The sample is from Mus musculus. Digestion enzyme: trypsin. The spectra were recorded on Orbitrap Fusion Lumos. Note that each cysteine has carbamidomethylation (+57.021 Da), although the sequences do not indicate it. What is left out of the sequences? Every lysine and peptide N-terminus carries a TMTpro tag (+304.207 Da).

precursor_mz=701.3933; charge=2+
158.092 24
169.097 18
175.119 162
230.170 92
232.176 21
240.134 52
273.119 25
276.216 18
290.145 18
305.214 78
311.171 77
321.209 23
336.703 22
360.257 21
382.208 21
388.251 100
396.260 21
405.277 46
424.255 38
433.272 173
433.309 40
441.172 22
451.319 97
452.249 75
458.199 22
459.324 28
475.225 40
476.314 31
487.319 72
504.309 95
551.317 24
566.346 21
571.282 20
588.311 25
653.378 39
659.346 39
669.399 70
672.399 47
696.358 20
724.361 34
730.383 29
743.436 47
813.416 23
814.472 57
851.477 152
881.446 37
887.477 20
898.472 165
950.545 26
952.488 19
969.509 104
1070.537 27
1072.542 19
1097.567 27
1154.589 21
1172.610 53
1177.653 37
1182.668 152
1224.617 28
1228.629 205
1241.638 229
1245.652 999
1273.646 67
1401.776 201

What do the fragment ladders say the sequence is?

Taking the precursor at m/z 701.3933 with its charge of 2+, we get a neutral mass of 1400.772 Da.

y series read C-terminus first; origin at water plus a proton (19.018):
y1 175.119: +156.101 = R
y2 290.145: +115.026 = D
y4 475.225: +185.080 = perhaps A + N, or G + Q (order unknown)
y5 588.311: +113.086 = L/I
y6 659.346: +71.035 = A
y7 730.383: +71.037 = A
y9 898.472: +168.089 = perhaps A + P (order unknown)
y10 969.509: +71.037 = A
Whole peptide (MH+) minus the last y ion: 432.27 = Q with the terminal +304.21

b-ion ladder, read starting at the N-terminus, from a single proton (1.007):
b1 433.272: +432.265 = Q with the terminal +304.21
b2 504.309: +71.037 = A
b4 672.399: +168.090 = perhaps A + P (order unknown)
b5 743.436: +71.037 = A
b6 814.472: +71.036 = A

What the steps support is QA[gap 168.090]AAL[gap 185.080]DR; they leave the rest open. Any L could be I.

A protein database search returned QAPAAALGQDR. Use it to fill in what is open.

PA weighs 168.090, for the gap of 168.090.
GQ weighs 185.080, for the gap of 185.080.
The peptide's calculated mass is 1400.770 Da.

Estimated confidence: very high, 99%
Annotation: 158.092 -> y1-NH3; 175.119 -> y1; 240.134 -> internal APA; 273.119 -> y2-NH3; 290.145 -> y2; 305.214 -> tag ion; 311.171 -> internal APAA; 405.277 -> a1; 424.255 -> internal PAAAL; 433.272 -> b1; 458.199 -> y4-NH3; 475.225 -> y4; 476.314 -> a2; 504.309 -> b2; 571.282 -> y5-NH3; 588.311 -> y5; 659.346 -> y6; 672.399 -> b4; 730.383 -> y7; 743.436 -> b5; 814.472 -> b6; 881.446 -> y9-NH3; 898.472 -> y9; 952.488 -> y10-NH3; 969.509 -> y10; 1401.776 -> prec